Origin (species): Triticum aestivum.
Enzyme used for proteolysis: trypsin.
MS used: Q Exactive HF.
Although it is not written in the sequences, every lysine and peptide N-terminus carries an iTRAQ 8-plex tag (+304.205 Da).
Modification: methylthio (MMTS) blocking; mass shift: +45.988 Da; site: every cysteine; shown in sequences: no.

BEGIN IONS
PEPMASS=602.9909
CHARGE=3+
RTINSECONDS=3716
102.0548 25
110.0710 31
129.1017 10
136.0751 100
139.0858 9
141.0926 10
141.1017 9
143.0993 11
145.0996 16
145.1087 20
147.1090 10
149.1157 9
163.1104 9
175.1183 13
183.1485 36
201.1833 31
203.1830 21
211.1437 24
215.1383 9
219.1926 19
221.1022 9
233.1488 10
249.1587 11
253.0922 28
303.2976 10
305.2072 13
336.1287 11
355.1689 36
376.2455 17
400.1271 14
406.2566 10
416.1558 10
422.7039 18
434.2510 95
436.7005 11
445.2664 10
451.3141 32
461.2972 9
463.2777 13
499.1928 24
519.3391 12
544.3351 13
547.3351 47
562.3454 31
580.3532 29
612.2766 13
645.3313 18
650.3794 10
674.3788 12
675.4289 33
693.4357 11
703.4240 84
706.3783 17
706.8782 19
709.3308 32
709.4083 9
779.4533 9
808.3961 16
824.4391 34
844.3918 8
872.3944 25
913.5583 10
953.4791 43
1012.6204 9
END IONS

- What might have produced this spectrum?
  ELGVPIVM[Oxidation]HDYLT - confident, 98%

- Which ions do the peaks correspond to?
  102.0548 [y1-H2O], 110.0710 [immonium H], 136.0751 [immonium Y], 215.1383 [y2-H2O], 233.1488 [y2], 400.1271 [int. M[Oxidation]HD], 406.2566 [a1], 416.1558 [int. HDY], 434.2510 [b1], 499.1928 [int. VM[Oxidation]HD], 519.3391 [a2], 547.3351 [b2], 675.4289 [a4], 703.4240 [b4], 706.3783 [b10^2], 706.8782 [b10^2 isotope], 709.3308 [int. PIVM[Oxidation]HD], 913.5583 [b6], 1012.6204 [b7]